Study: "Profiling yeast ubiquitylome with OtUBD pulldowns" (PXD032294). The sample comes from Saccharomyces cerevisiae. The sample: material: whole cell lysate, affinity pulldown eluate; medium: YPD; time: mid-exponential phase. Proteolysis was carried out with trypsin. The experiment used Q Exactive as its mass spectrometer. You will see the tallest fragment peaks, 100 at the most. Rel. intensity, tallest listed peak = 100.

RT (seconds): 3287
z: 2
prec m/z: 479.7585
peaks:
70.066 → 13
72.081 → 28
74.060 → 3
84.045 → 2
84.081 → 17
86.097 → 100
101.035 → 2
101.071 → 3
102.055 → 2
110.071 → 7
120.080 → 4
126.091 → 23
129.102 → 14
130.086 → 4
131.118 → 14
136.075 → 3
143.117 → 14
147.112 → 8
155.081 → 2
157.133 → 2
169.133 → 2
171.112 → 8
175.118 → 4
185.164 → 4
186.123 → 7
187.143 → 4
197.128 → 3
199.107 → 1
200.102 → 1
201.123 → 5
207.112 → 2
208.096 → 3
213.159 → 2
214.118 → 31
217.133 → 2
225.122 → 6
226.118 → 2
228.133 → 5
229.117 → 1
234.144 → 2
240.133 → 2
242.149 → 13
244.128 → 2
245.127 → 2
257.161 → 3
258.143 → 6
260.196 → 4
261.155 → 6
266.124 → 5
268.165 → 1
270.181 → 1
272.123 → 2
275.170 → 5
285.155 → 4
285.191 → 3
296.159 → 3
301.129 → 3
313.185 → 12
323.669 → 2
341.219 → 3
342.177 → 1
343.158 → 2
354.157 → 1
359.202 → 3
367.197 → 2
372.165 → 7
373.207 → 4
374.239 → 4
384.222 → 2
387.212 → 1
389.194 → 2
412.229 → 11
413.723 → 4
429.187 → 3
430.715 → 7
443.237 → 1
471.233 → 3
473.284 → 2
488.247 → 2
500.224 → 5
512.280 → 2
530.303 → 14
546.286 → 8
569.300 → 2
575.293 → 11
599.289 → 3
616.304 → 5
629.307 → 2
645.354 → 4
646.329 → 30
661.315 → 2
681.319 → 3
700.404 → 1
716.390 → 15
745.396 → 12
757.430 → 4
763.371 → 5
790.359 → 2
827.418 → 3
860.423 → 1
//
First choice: (+43.01)-GLVAYHQK, 0.85 / other, 0.15
Chemical formula: C43H67N13O12 | Monoisotopic mass: 957.5032 Da | Precursor mass error: -0.8 ppm | Intensity explained: 59% | Bond coverage: 7 of 7 | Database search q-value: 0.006 | From protein: Small ribosomal subunit protein uS9A (RPS16A, P0CX51) | Organism: Saccharomyces cerevisiae | Precursor neutral mass: 957.502 Da | Residues whose order the peaks leave open: none
What each peak is: 72.081 is imm(V); 84.045 is imm(Q-17); 84.081 is imm(K-17); 86.097 is imm(L/I); 101.035 is b1; 101.071 is imm(Q); 110.071 is imm(H); 129.102 is y1-18; 130.086 is y1-17; 136.075 is imm(Y); 143.117 is internal VA-28; 147.112 is y1; 171.112 is internal VA; 185.164 is internal LV-28; 186.123 is a2; 213.159 is internal LV; 214.118 is b2; 257.161 is y2-18; 258.143 is y2-17; 266.124 is internal HQ; 275.170 is y2; 285.191 is a3; 301.129 is internal YH; 313.185 is b3; 323.669 is y5^2+; 372.165 is internal AYH; 384.222 is b4; 412.229 is y3; 429.187 is internal YHQ; 471.233 is internal VAYH; 500.224 is internal AYHQ; 575.293 is y4; 629.307 is y5-17; 646.329 is y5; 745.396 is y6